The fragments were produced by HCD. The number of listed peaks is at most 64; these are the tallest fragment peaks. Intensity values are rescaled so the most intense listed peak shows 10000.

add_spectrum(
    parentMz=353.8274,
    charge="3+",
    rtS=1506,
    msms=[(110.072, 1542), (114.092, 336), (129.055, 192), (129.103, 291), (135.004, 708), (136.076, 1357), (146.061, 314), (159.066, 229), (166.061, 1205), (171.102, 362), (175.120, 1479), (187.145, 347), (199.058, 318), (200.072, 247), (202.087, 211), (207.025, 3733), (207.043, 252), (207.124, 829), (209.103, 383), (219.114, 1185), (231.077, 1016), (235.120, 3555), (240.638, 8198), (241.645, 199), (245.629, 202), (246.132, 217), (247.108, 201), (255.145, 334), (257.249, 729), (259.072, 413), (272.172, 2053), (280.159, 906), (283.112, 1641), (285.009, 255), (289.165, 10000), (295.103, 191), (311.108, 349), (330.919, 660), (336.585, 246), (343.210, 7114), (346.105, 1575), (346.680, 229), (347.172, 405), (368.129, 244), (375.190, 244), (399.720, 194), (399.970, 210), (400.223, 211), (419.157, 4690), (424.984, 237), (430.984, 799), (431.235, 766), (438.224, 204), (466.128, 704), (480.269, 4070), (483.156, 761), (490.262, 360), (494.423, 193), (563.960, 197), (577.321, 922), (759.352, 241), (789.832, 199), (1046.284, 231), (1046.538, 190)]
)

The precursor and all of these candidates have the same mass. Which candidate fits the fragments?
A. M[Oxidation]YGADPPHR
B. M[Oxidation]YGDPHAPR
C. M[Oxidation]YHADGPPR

Choose B, M[Oxidation]YGDPHAPR. Matched b and y ions by option: 5 for A, 12 for B and 4 for C.

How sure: high, 99%
Marked peaks: imm(H) (110.07), imm(Y) (136.08), y1 (175.12), int(PH-CO) (207.12), int(HA) (209.10), int(PH) (235.12), y4++ (240.64), b2-CH4SO (247.11), y2-NH3 (255.15), y2 (272.17), a2 (283.11), y5++ (289.17), b2 (311.11), y3 (343.21), y6++ (346.68), b3 (368.13), y7++ (375.19), b4-CH4SO (419.16), y4 (480.27), b4 (483.16), y5 (577.32)